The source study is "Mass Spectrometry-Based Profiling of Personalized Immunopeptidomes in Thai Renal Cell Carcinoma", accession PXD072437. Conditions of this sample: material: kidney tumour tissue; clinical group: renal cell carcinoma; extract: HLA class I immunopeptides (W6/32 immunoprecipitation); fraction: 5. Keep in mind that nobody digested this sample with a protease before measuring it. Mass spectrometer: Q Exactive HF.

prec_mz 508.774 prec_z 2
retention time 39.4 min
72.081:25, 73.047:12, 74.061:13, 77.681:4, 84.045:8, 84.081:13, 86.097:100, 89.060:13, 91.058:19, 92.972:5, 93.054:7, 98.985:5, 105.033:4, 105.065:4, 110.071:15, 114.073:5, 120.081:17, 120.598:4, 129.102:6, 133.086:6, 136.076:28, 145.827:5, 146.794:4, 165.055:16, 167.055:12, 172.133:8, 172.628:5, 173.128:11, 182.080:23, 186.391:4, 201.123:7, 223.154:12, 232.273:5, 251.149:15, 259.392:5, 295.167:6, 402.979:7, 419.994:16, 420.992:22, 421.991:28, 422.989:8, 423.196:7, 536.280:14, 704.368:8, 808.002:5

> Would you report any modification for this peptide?
No, there is none to report.

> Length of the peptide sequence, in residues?
It has 9 residues.

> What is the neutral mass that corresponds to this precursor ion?
1015.533 Da [(m/z − 1.00728) × 2].

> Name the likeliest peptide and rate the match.
HIGDIVSLY
How sure: 0.99

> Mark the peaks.
y1: 182.080
y2: 295.167
b2: 251.149
b4: 423.196
b5: 536.280
b7-H2O: 704.368
a2: 223.154
internal-SL-CO: 173.128
internal-SL: 201.123
imm V: 72.081
imm L/I: 86.097
imm H: 110.071
imm Y: 136.076